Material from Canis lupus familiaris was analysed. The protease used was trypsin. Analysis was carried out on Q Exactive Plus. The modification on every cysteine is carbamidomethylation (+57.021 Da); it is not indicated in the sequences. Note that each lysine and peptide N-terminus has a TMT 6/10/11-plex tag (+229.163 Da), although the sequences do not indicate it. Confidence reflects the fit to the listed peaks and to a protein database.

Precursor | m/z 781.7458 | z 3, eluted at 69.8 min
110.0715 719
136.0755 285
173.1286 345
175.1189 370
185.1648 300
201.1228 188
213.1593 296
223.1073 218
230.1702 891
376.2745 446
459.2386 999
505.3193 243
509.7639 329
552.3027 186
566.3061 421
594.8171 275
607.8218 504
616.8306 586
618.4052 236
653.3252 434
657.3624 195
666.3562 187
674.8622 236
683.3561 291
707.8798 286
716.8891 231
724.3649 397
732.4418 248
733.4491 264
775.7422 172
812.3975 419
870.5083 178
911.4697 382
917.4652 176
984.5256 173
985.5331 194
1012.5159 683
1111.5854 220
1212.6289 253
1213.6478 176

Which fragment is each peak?
175.12 (y(1) +R), 683.36 (y(6)), 812.40 (y(7) +E), 911.47 (y(8) +V), 1012.52 (y(9) +T), 1111.59 (y(10) +V), 1212.63 (y(11) +T), 917.47 (b(6)), 459.24 (b(6)++), 509.76 (b(7)++ +T), 566.31 (b(8)++ +L), 616.83 (b(9)++ +T), 666.36 (b(10)++ +V), 716.89 (b(11)++ +T), 607.82 (b(9)-H2O++), 657.36 (b(10)-H2O++), 707.88 (b(11)-H2O++), 775.74 (prec-H2O+++), 173.13 (internal-TV-CO), 201.12 (internal-TV), 110.07 (Imm-H), 230.17 (whole tag)

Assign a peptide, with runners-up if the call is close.
MRPSTDTLTVTVENSHGLR [confident]